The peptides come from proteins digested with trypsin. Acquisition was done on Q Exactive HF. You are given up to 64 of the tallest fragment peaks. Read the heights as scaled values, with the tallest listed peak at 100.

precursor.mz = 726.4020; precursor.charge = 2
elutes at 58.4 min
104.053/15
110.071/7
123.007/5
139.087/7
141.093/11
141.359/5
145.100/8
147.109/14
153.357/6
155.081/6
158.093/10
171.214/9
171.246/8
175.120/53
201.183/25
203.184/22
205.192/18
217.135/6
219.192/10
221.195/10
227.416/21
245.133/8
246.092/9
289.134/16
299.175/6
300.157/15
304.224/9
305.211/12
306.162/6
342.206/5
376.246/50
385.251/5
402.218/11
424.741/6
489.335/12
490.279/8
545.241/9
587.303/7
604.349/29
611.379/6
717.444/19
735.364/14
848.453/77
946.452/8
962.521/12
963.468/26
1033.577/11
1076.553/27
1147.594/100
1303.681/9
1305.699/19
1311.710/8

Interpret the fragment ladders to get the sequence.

The precursor ion at m/z 726.4020 carries charge 2+, so its neutral mass is 1450.789 Da.

The y-ion series, read from the C-terminus, with a start of 19.018 (water plus a proton):
y1 175.120: +156.102 = R
y2 306.162: +131.042 = M
y4 490.279: +184.117 = possibly A + L/I (order not shown)
y6 735.364: +245.085 = possibly M + N (order not shown)
y7 848.453: +113.089 = L/I
y8 963.468: +115.015 = D
y9 1076.553: +113.085 = L/I
What is left from the last y ion to MH+: 375.24 = A with the terminal +304.21

b series from the N-terminal end, starting value H+ (1.007):
b1 376.246: +375.239 = A with the terminal +304.21
b2 489.335: +113.089 = L/I
b3 604.349: +115.014 = D
b4 717.444: +113.095 = L/I
b6 962.521: +245.077 = possibly M + N (order not shown)
b7 1033.577: +71.056 = A
Spacing between the final b ion and MH+ minus water: 400.21 = residues left unassigned

From b 1033.577, y 306.162 and the neutral mass: 113.07 = L/I

Putting the steps together: (itraq8)-ALDL<245.077>ALMR. This is not a full sequence. Mass does not tell L from I, so L stands for either.

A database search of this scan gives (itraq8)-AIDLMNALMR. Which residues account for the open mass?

Gap 245.077 -> MN (245.083)
Peptide mass: 1450.794 Da (calculated).

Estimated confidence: secure, 99%
Fragment assignments: y1 +R at 175.12, y2 +M at 306.16, y4 +AL at 490.28, y6 +MN at 735.36, y7 +L at 848.45, y8 +D at 963.47, y9 +I at 1076.55, b1 +(itraq8)-A at 376.25, b2 +I at 489.34, b3 +D at 604.35, b4 +L at 717.44, b6 +MN at 962.52, b7 +A at 1033.58, y1-NH3 at 158.09, y2-NH3 at 289.13, y3-NH3 at 402.22, y5-NH3 at 587.30, y8-NH3 at 946.45, internal LM-CO at 217.14, internal LM at 245.13, internal MN at 246.09, imm. M at 104.05, intact tag at 305.21